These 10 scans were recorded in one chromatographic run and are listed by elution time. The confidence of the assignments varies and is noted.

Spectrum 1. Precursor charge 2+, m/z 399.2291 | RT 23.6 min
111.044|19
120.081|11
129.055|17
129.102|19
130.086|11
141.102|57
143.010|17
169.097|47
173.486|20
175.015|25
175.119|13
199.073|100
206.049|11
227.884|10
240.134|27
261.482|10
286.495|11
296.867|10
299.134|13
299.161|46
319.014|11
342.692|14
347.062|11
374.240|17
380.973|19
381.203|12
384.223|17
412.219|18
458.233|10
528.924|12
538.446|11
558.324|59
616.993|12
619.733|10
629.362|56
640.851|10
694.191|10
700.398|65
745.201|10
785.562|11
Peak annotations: no assignments
Ranking: unknown

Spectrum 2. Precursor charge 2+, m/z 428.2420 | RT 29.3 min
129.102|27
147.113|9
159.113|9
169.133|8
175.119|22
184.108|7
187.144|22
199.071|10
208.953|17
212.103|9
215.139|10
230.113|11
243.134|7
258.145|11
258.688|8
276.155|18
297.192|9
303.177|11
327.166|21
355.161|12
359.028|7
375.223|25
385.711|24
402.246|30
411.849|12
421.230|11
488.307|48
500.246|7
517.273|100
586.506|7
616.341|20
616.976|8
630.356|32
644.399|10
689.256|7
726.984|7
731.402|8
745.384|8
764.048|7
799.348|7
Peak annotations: no assignments
Ranking: none found

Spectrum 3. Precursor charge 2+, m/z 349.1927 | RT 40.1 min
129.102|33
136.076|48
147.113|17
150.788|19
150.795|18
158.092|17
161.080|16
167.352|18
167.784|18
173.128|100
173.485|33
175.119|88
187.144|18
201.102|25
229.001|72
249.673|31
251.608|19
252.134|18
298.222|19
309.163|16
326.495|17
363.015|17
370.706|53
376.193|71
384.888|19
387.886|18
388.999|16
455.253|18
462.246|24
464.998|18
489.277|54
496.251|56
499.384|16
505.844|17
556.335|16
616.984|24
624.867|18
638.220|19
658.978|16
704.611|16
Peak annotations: no assignments
Ranking: no reliable match

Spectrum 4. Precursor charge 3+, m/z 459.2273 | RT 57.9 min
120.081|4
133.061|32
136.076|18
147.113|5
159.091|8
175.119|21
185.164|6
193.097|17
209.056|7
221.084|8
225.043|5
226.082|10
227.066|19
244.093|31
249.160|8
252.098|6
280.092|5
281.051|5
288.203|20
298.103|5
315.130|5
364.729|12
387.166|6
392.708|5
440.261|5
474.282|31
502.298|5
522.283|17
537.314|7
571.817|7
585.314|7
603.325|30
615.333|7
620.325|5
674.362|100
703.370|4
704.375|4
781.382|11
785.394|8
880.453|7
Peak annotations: no assignments
Ranking: unidentified

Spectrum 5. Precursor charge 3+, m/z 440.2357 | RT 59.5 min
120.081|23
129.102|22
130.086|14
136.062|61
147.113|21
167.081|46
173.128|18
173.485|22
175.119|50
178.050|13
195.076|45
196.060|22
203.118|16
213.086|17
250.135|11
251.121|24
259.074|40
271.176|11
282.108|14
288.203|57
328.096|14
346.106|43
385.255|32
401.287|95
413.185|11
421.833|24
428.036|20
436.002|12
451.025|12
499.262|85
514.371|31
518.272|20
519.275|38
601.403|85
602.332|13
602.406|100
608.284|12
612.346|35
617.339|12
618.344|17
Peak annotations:
| m/z | ion |
|---|---|
| 147.113 | y(1) +K |
| 608.284 | y(4) +QWM[Oxidation] |
| 499.262 | b(4) |
| 250.135 | b(4)++ |
| 612.346 | b(5) +I |
| 129.102 | y(1)-H2O |
| 130.086 | y(1)-NH3 |
Ranking:
- IRNDIVQWM[Oxidation]K 60%
- other 40%

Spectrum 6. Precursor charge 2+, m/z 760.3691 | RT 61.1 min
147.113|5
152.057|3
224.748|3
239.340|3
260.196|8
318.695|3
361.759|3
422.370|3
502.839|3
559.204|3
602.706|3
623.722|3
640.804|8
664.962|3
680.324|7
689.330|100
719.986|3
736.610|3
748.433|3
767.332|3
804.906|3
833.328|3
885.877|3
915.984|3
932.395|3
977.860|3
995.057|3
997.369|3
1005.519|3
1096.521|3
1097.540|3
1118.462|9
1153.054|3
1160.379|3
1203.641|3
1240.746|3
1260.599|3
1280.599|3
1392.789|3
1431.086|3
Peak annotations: no assignments
Ranking: no peptide assigned

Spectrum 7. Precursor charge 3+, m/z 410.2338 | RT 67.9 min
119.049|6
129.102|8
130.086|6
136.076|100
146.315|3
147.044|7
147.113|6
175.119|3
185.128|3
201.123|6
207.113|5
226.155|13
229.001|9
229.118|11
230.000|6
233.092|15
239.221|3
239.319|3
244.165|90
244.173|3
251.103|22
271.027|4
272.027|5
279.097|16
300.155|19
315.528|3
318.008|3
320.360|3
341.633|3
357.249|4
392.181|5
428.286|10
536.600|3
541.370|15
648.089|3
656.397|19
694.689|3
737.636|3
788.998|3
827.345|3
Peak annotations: no assignments
Ranking: no reliable match
Several fragments fit a peptide of similar m/z: YDLAIPK (2+, m/z 410.23): y(1) 147.113, y(2) 244.165, b(2) 279.097, y(3) 357.249, b(3) 392.181, y(4) 428.286, y(5) 541.370, y(6) 656.397

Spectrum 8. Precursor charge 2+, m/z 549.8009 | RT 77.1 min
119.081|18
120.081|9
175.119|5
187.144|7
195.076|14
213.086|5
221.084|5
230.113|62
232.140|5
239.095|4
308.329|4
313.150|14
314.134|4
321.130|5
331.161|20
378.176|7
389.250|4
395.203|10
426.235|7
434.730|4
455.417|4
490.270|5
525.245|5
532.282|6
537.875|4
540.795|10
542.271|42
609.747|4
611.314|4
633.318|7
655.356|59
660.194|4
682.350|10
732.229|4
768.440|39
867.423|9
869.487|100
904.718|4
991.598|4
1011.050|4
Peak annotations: no assignments
Ranking: not identified

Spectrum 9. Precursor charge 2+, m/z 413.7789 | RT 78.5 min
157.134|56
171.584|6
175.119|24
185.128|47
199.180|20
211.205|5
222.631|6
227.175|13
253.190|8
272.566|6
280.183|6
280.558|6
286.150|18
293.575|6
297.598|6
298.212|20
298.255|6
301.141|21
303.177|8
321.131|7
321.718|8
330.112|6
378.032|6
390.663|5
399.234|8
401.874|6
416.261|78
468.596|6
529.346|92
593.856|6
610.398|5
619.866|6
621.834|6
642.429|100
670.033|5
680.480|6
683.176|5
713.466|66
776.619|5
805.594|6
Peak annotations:
| m/z | ion |
|---|---|
| 175.119 | y(1) +R |
| 303.177 | y(2) +Q |
| 416.261 | y(3) +L |
| 529.346 | y(4) +L |
| 642.429 | y(5) +L |
| 321.718 | y(5)++ |
| 713.466 | y(6) +A |
| 185.128 | b(2) +LA |
| 298.212 | b(3) +L |
| 286.150 | y(2)-NH3 |
| 399.234 | y(3)-NH3 |
| 157.134 | a(2) |
| 199.180 | internal LL-CO |
| 227.175 | internal LL |
Ranking:
- LALLLQR 95%
Modifications: none | Share of listed intensity explained: 77%

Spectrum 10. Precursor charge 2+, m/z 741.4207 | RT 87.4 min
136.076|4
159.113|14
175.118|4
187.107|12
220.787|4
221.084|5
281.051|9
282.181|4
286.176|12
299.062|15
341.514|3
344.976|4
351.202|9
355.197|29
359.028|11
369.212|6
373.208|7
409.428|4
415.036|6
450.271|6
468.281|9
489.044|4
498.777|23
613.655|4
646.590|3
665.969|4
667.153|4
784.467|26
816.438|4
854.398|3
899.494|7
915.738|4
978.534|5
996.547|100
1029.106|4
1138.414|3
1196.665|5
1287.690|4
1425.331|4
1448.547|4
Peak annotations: no assignments
Ranking: unidentified

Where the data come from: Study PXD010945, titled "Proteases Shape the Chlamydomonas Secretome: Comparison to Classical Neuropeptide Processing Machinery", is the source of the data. Species of origin: Chlamydomonas reinhardtii. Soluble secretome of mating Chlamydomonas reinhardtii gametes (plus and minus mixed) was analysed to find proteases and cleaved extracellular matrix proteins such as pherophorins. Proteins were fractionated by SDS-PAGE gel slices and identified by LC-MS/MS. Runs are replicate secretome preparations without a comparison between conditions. Sample details: material: soluble secretome of mating gametes; extract: SDS-PAGE gel slice, tryptic digest. Cleaved with trypsin. Analysis was carried out on Orbitrap Fusion.